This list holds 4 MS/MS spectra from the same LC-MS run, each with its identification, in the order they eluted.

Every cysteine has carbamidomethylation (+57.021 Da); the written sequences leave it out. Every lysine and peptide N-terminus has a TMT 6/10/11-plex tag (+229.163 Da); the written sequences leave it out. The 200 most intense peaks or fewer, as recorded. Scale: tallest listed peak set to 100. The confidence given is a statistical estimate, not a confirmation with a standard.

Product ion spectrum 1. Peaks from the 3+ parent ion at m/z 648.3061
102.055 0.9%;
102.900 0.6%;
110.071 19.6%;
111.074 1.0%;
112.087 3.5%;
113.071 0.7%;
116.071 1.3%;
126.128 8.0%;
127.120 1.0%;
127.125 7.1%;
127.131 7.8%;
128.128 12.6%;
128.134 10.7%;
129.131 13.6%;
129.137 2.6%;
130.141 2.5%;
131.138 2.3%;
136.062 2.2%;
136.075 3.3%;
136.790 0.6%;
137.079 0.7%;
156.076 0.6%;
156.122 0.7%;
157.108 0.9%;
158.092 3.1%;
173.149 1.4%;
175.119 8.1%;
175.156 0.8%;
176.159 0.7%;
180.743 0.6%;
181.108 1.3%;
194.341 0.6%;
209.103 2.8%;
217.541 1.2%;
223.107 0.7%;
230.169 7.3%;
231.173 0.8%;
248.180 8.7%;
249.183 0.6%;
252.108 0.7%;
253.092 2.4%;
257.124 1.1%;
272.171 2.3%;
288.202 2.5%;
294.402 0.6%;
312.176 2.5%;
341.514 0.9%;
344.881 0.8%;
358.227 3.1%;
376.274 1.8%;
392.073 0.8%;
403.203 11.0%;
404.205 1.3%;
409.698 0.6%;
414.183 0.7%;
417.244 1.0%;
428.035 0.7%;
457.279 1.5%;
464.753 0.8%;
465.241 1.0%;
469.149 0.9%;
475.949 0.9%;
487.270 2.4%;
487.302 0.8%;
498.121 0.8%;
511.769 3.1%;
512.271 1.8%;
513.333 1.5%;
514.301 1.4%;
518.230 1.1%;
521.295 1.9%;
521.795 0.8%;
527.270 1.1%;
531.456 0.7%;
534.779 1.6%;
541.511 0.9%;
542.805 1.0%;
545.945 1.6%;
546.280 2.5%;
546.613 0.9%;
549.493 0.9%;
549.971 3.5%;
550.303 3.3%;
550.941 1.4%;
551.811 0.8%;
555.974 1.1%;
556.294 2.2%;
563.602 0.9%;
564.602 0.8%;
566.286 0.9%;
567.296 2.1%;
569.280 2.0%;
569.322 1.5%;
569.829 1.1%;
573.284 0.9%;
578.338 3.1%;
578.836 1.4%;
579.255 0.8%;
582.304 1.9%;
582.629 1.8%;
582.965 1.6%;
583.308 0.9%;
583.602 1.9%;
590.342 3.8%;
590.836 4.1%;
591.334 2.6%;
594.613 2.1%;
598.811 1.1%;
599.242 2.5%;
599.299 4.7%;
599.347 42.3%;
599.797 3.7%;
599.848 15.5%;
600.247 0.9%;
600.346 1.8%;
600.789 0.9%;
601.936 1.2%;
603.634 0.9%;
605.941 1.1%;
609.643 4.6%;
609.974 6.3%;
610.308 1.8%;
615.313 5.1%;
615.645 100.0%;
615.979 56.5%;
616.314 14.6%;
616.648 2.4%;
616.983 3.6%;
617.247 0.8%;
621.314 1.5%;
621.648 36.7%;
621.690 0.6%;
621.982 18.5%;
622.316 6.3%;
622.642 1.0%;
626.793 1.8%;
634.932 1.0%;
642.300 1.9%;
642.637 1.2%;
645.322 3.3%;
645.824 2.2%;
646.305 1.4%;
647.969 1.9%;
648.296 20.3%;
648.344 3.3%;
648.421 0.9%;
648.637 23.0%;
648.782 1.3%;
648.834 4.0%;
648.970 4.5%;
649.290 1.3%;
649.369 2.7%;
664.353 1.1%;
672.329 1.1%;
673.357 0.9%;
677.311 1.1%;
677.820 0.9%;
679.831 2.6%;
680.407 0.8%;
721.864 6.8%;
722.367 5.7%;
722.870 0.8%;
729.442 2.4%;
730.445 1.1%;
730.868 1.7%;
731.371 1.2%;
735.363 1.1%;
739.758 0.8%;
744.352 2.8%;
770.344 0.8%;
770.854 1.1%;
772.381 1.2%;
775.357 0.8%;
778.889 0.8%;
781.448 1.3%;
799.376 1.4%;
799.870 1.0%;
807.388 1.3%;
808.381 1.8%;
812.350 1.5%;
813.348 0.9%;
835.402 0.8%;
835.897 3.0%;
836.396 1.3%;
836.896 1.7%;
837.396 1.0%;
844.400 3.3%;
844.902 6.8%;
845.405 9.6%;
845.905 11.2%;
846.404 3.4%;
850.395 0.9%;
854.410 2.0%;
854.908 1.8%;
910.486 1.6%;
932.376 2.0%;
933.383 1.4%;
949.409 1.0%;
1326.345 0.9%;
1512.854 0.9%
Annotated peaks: 175.12 -> y1 | 403.20 -> y5 | 518.23 -> y6 | 932.38 -> y12 | 645.32 -> y13^2 | 358.23 -> b1 | 487.27 -> b2 | 534.78 -> b5^2 | 770.85 -> b11^2 | 157.11 -> y1-H2O | 158.09 -> y1-NH3 | 679.83 -> y14-H3PO4^2 | 744.35 -> y15-H3PO4^2 | 556.29 -> b3-H3PO4 | 457.28 -> b4-H3PO4^2 | 514.30 -> b6-H3PO4^2 | 542.81 -> b7-H3PO4^2 | 664.35 -> b10-H3PO4^2 | 721.86 -> b11-H3PO4^2 | 778.89 -> b13-H3PO4^2 | 615.65 -> p-H3PO4^3 | 642.30 -> p-H2O^3 | 102.06 -> imm(E) | 112.09 -> imm(R-NH3) | 230.17 -> tag ion | 126.13 -> reporter ion | 127.12 -> reporter ion | 127.13 -> reporter ion | 127.13 -> reporter ion | 128.13 -> reporter ion | 128.13 -> reporter ion | 129.13 -> reporter ion | 129.14 -> reporter ion | 130.14 -> reporter ion | 131.14 -> reporter ion | 231.17 -> tag ion 13C | 404.21 -> y5 13C | 615.98 -> p-H3PO4^3 13C | 616.31 -> p-H3PO4^3 13C2 | 616.65 -> p-H3PO4^3 13C3 | 642.64 -> p-H2O^3 13C | 645.82 -> y13^2 13C | 722.37 -> b11-H3PO4^2 13C | 722.87 -> b11-H3PO4^2 13C2 | 933.38 -> y12 13C
Ranking:
* QES[Phospho]KGGGGGEDGGGGR (99%)

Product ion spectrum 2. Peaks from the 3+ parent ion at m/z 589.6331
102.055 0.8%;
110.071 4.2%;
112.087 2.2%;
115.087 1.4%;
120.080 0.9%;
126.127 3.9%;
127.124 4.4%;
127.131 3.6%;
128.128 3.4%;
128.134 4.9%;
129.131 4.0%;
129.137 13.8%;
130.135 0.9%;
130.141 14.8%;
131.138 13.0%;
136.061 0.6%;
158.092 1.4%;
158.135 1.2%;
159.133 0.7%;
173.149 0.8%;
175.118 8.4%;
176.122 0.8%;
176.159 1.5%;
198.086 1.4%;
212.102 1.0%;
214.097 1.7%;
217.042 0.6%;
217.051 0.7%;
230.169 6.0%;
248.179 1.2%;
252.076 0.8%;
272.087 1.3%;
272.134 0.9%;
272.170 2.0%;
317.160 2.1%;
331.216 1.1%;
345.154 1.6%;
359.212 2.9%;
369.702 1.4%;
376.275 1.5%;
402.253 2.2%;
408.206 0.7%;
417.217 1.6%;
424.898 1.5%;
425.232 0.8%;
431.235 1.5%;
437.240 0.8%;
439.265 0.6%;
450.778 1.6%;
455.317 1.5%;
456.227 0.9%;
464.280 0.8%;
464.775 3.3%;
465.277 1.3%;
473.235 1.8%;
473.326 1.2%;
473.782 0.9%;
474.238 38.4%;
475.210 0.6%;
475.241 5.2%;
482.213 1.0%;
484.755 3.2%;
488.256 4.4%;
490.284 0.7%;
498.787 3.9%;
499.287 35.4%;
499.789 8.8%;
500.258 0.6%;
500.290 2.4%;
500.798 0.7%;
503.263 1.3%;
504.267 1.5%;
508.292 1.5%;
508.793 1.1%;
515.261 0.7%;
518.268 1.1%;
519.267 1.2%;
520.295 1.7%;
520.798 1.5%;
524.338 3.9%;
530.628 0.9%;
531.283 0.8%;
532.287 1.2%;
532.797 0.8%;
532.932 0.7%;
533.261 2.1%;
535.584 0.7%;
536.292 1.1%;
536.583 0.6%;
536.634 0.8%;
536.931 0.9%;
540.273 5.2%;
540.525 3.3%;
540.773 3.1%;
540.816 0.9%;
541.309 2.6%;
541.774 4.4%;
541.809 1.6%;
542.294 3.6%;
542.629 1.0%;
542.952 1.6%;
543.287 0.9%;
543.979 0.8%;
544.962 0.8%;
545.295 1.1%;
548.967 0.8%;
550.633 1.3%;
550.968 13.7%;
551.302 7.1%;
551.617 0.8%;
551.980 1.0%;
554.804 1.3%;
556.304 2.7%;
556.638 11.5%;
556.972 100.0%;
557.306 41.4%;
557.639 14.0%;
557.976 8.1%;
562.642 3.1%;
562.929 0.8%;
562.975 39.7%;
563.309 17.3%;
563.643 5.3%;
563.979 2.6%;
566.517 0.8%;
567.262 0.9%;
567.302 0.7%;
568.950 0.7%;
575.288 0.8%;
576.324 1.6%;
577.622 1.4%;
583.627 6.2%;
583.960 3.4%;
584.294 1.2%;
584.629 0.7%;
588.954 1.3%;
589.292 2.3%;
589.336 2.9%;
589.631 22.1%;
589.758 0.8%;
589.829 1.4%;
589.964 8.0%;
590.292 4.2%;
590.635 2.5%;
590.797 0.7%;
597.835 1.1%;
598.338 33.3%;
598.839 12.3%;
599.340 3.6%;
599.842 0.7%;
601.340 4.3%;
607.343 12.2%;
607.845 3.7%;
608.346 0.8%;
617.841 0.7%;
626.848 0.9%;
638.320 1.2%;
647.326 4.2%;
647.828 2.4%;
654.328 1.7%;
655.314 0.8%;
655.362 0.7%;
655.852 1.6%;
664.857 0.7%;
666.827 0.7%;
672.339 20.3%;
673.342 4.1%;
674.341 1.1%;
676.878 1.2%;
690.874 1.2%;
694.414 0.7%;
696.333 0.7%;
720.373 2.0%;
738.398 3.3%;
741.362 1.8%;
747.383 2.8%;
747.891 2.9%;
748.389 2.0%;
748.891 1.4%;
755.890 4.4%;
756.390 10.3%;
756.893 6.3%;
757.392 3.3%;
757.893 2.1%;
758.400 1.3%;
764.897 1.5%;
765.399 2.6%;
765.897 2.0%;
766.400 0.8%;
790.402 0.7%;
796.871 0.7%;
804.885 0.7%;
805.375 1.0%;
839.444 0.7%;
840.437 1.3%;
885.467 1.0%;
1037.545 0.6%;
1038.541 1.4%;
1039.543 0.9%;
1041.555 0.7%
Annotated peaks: 175.12 -> y1 | 417.22 -> y4 | 518.27 -> y5 | 575.29 -> y6 | 672.34 -> y7 | 647.33 -> y10^2 | 359.21 -> b1 | 474.24 -> b2 | 464.78 -> b4^2 | 158.09 -> y1-NH3 | 272.13 -> y2-NH3 | 500.26 -> y5-H2O | 654.33 -> y7-H2O | 655.31 -> y7-NH3 | 741.36 -> y8-H3PO4 | 598.34 -> y10-H3PO4^2 | 638.32 -> y10-H2O^2 | 655.85 -> y11-H3PO4^2 | 696.33 -> y11-NH3^2 | 456.23 -> b2-H2O | 499.29 -> b5-H3PO4^2 | 576.32 -> b7-H3PO4^2 | 626.85 -> b8-H3PO4^2 | 666.83 -> b8-H2O^2 | 655.36 -> b9-H3PO4^2 | 690.87 -> b10-H3PO4^2 | 747.89 -> b11-H3PO4^2 | 331.22 -> a1 | 556.97 -> p-H3PO4^3 | 583.63 -> p-H2O^3 | 589.63 -> p^3 | 455.32 -> internal PK | 102.06 -> imm(E) | 112.09 -> imm(R-NH3) | 230.17 -> tag ion | 126.13 -> reporter ion | 127.12 -> reporter ion | 127.13 -> reporter ion | 128.13 -> reporter ion | 128.13 -> reporter ion | 129.13 -> reporter ion | 129.14 -> reporter ion | 130.14 -> reporter ion | 130.14 -> reporter ion | 131.14 -> reporter ion | 176.12 -> y1 13C | 465.28 -> b4^2 13C | 475.24 -> b2 13C | 499.79 -> b5-H3PO4^2 13C | 500.29 -> b5-H3PO4^2 13C2 | 557.31 -> p-H3PO4^3 13C | 557.64 -> p-H3PO4^3 13C2 | 557.98 -> p-H3PO4^3 13C3 | 583.96 -> p-H2O^3 13C | 584.29 -> p-H2O^3 13C2 | 584.63 -> p-H2O^3 13C3 | 589.96 -> p^3 13C | 598.84 -> y10-H3PO4^2 13C | 599.34 -> y10-H3PO4^2 13C2 | 599.84 -> y10-H3PO4^2 13C3 | 647.83 -> y10^2 13C | 673.34 -> y7 13C | 674.34 -> y7 13C2 | 748.39 -> b11-H3PO4^2 13C | 748.89 -> b11-H3PO4^2 13C2
Ranking:
* EDPKS[Phospho]PGTGANR (99%)

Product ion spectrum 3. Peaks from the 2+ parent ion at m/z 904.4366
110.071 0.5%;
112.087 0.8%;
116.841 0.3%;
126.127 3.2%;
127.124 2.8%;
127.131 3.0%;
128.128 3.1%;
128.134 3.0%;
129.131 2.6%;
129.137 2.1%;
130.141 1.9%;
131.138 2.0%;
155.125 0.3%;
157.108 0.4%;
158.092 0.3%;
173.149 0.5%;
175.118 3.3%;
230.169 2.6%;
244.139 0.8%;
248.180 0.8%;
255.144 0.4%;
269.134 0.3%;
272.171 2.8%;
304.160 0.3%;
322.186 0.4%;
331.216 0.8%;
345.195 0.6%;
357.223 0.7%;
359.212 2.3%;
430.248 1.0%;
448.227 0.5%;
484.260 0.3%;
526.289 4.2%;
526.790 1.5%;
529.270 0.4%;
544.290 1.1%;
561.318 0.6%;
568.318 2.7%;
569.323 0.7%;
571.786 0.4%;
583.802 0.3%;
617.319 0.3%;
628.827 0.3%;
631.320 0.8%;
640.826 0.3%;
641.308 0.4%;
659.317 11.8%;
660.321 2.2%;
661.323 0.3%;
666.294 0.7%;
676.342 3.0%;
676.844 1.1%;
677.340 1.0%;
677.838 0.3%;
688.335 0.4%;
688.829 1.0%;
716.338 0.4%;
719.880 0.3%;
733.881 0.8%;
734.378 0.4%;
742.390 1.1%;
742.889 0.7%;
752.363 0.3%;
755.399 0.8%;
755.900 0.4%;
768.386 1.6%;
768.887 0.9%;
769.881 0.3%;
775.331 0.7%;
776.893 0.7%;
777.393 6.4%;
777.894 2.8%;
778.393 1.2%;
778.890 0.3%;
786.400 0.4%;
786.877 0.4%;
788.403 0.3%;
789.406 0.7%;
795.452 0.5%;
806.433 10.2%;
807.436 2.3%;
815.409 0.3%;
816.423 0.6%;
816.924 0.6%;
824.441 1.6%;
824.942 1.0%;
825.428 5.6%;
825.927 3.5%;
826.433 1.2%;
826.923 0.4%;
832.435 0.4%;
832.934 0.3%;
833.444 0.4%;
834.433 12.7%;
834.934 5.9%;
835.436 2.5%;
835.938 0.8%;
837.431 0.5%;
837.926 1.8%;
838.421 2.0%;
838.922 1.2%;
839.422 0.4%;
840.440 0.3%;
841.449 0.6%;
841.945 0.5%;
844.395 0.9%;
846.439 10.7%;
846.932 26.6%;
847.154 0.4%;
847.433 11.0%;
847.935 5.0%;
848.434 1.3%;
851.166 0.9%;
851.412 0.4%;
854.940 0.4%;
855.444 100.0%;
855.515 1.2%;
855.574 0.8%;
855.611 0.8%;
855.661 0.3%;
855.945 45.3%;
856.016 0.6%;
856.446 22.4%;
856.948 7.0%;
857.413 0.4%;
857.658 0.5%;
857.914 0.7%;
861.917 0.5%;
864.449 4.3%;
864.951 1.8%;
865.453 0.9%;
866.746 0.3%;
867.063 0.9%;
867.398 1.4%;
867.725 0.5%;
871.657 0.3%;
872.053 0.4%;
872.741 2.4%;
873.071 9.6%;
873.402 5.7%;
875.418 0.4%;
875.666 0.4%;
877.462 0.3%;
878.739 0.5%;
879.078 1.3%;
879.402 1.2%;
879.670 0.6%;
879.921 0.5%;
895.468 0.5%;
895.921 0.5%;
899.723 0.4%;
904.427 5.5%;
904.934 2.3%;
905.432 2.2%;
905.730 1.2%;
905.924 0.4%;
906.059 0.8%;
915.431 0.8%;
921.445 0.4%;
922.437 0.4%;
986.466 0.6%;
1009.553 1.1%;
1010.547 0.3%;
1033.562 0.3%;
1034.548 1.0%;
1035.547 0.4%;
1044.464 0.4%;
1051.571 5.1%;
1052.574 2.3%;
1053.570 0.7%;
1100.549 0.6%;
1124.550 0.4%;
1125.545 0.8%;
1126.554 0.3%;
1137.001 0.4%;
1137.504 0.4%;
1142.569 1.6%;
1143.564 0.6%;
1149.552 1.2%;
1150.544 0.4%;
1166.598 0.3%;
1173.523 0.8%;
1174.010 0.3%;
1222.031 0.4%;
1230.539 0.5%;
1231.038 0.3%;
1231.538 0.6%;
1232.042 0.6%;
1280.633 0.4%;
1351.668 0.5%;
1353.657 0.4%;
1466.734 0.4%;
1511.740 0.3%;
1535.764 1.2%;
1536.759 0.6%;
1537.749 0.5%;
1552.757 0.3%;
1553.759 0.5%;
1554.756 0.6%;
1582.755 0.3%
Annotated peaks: 175.12 -> y1 | 666.29 -> y5 | 1149.55 -> y10 | 359.21 -> b1 | 430.25 -> b2 | 544.29 -> b3 | 659.32 -> b4 | 716.34 -> b5 | 844.40 -> b6 | 915.43 -> b7 | 986.47 -> b8 | 1142.57 -> b9 | 571.79 -> b9^2 | 1353.66 -> b11 | 733.88 -> b12^2 | 157.11 -> y1-H2O | 158.09 -> y1-NH3 | 244.14 -> y2-H3PO4 | 357.22 -> y3-H3PO4 | 568.32 -> y5-H3PO4 | 795.45 -> y7-H3PO4 | 875.42 -> y7-H2O | 1051.57 -> y10-H3PO4 | 1166.60 -> y11-H3PO4 | 583.80 -> y11-H3PO4^2 | 1280.63 -> y12-H3PO4 | 640.83 -> y12-H3PO4^2 | 1351.67 -> y13-H3PO4 | 676.34 -> y13-H3PO4^2 | 641.31 -> b4-H2O | 1124.55 -> b9-H2O | 1125.55 -> b9-NH3 | 1535.76 -> b13-H3PO4 | 768.39 -> b13-H3PO4^2 | 331.22 -> a1 | 631.32 -> a4 | 855.44 -> p-H3PO4^2 | 895.92 -> p-NH3^2 | 904.43 -> p^2 | 112.09 -> imm(R-NH3) | 230.17 -> tag ion | 126.13 -> reporter ion | 127.12 -> reporter ion | 127.13 -> reporter ion | 128.13 -> reporter ion | 128.13 -> reporter ion | 129.13 -> reporter ion | 129.14 -> reporter ion | 130.14 -> reporter ion | 131.14 -> reporter ion | 569.32 -> y5-H3PO4 13C | 660.32 -> b4 13C | 661.32 -> b4 13C2 | 676.84 -> y13-H3PO4^2 13C | 677.34 -> y13-H3PO4^2 13C2 | 677.84 -> y13-H3PO4^2 13C3 | 734.38 -> b12^2 13C | 768.89 -> b13-H3PO4^2 13C | 904.93 -> p^2 13C | 905.43 -> p^2 13C2 | 1052.57 -> y10-H3PO4 13C | 1053.57 -> y10-H3PO4 13C2 | 1126.55 -> b9-NH3 13C | 1143.56 -> b9 13C | 1536.76 -> b13-H3PO4 13C
Ranking:
* EANDGQAARPNLS[Phospho]R (90%)

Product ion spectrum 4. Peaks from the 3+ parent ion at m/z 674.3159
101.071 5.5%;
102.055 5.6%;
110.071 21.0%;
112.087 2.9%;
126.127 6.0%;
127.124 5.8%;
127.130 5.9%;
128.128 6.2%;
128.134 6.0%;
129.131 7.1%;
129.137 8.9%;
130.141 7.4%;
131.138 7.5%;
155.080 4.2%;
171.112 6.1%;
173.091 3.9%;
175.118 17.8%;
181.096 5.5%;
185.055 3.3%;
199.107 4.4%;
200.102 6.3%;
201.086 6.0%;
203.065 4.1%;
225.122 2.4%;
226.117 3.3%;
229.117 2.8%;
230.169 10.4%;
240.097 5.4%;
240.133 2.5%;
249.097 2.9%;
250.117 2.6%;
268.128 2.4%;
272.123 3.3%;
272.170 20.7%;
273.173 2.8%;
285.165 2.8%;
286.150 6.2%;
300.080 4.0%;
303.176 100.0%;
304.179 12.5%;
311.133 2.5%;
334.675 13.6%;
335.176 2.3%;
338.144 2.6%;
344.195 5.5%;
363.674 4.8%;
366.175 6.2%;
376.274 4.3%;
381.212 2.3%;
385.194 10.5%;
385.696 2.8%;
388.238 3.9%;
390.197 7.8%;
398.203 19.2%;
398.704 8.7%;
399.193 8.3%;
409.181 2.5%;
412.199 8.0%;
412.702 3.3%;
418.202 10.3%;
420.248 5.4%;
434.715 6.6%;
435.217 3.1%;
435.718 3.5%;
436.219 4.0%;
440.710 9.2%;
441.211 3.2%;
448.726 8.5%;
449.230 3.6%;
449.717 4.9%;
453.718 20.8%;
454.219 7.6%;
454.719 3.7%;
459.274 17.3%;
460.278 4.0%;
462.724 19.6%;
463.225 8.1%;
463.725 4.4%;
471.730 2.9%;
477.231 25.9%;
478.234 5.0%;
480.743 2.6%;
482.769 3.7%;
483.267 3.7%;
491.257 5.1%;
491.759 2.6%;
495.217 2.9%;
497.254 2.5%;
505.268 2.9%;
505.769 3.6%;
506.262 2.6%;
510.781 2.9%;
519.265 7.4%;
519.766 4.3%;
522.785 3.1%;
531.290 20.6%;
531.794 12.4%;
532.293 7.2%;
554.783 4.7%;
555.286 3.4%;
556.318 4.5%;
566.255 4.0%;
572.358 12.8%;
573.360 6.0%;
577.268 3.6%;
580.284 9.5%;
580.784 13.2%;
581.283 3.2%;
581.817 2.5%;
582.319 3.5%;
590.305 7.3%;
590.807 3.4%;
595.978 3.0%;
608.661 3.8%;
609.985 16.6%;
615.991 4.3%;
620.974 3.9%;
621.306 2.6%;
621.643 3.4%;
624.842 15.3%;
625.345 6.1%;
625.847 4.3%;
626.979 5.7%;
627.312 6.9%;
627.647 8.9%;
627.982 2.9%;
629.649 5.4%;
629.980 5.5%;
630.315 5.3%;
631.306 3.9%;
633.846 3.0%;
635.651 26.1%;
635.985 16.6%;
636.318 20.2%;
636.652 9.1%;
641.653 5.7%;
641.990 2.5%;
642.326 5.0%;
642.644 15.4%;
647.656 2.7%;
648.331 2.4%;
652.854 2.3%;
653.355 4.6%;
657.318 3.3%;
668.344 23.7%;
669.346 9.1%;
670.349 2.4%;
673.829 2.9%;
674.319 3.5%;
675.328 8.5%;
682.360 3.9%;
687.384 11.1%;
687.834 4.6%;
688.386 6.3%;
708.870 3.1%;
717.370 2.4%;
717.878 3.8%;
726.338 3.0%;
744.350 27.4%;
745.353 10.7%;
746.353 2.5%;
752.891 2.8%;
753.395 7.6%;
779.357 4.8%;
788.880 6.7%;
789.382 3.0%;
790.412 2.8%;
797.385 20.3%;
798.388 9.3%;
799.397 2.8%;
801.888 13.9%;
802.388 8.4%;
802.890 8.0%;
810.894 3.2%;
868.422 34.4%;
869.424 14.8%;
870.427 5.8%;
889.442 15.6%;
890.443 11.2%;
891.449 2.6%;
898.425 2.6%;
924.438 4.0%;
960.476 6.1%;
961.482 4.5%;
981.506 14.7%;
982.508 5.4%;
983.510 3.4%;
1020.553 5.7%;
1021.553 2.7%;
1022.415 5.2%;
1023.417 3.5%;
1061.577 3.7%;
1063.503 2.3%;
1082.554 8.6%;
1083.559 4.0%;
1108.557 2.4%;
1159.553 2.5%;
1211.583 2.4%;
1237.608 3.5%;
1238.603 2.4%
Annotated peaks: 175.12 -> y1 | 303.18 -> y2 | 418.20 -> y3 | 531.29 -> y4 | 668.34 -> y5 | 334.68 -> y5^2 | 797.39 -> y6 | 399.19 -> y6^2 | 868.42 -> y7 | 434.72 -> y7^2 | 981.51 -> y8 | 491.26 -> y8^2 | 1082.55 -> y9 | 590.31 -> y10^2 | 390.20 -> b1 | 477.23 -> b2 | 285.17 -> y2-H2O | 286.15 -> y2-NH3 | 657.32 -> b4-H2O | 744.35 -> b5-H3PO4 | 1022.42 -> b7-H2O | 810.89 -> b13-H3PO4^2 | 641.65 -> p-H3PO4^3 | 171.11 -> internal PT-CO | 173.09 -> internal AE-CO | 181.10 -> internal PT-H2O | 199.11 -> internal PT | 201.09 -> internal AE | 229.12 -> internal LD | 338.14 -> internal AEH | 366.18 -> internal HLD | 495.22 -> internal EHLD | 101.07 -> imm(Q) | 102.06 -> imm(E) | 110.07 -> imm(H) | 112.09 -> imm(R-NH3) | 230.17 -> tag ion | 126.13 -> reporter ion | 127.12 -> reporter ion | 127.13 -> reporter ion | 128.13 -> reporter ion | 128.13 -> reporter ion | 129.13 -> reporter ion | 129.14 -> reporter ion | 130.14 -> reporter ion | 131.14 -> reporter ion | 304.18 -> y2 13C | 335.18 -> y5^2 13C | 435.22 -> y7^2 13C | 478.23 -> b2 13C | 491.76 -> y8^2 13C | 532.29 -> y4 13C | 590.81 -> y10^2 13C | 641.99 -> p-H3PO4^3 13C | 642.33 -> p-H3PO4^3 13C2 | 669.35 -> y5 13C | 670.35 -> y5 13C2 | 745.35 -> b5-H3PO4 13C | 746.35 -> b5-H3PO4 13C2 | 798.39 -> y6 13C | 799.40 -> y6 13C2 | 869.42 -> y7 13C | 870.43 -> y7 13C2 | 982.51 -> y8 13C | 983.51 -> y8 13C2 | 1023.42 -> b7-H2O 13C | 1083.56 -> y9 13C
Ranking:
* CSPTS[Phospho]PTLAEHLDQR (85%)
* CSPT[Phospho]SPTLAEHLDQR (15%)

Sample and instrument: Sample organism: Danio rerio. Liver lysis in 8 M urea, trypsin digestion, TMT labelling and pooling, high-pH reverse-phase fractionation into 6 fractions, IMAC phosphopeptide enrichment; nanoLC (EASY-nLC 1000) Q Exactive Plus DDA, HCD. Conditions of this sample: material: liver; extract: IMAC phosphopeptide enrichment; tmt mix: wild type and elovl6 knockout livers. Enzymatic digestion was performed using trypsin. Measured on Q Exactive Plus (HCD).